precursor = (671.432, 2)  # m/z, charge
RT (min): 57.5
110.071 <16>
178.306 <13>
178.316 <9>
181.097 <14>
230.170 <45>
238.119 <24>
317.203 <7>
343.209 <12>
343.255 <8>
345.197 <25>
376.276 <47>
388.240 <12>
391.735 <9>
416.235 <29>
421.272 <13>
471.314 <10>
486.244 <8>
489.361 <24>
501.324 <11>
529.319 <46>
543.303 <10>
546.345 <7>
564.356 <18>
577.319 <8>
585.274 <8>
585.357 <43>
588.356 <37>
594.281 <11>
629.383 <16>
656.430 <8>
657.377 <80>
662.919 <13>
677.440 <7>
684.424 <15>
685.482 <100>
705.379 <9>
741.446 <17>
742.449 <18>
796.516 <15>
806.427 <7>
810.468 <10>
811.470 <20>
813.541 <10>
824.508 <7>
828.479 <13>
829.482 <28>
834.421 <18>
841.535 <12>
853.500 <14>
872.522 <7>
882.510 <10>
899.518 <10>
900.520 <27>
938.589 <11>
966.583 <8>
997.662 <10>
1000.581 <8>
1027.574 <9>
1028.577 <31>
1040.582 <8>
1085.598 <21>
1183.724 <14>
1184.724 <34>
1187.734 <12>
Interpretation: (tmt)-DALQPVLK(tmt) [0.99]
Formula: C56[13C]8H110N12[15N]2O16
Theoretical neutral mass: 1340.8433 Da
Share of listed intensity explained: 45%
Backbone bonds with an ion: 6 of 7
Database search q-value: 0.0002
Measured neutral mass: 1340.849 Da
Marked peaks:
- y4, 685.48
- b4, 657.38
- y1, 376.28
- b3, 529.32
- intact tag, 230.17
- b2, 416.24
- b1, 345.20
- y2, 489.36
- a4, 629.38
- y5-NH3, 796.52
- b6, 853.50
- p-NH3²⁺, 662.92
- a2, 388.24
- a3, 501.32
- a7, 938.59
- y5, 813.54
- y7, 997.66
- b7, 966.58
- a1, 317.20

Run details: Source species: Arabidopsis thaliana. Seedlings lysed in urea/SDS buffer, FASP digestion, TMT6 labelling, offline pre-fractionation on Ultimate 3000, nano-LC-MS/MS on Orbitrap Fusion Lumos with EASY-nLC; Proteome Discoverer 2.1 and Scaffold Q+. Conditions of this sample: strain: Col-4; material: seedlings; genotype: wild type; medium: half-strength Murashige and Skoog, 1% sucrose, agar; fraction: 5. Digestion: trypsin. Instrument: Orbitrap Fusion Lumos; fragmentation: HCD.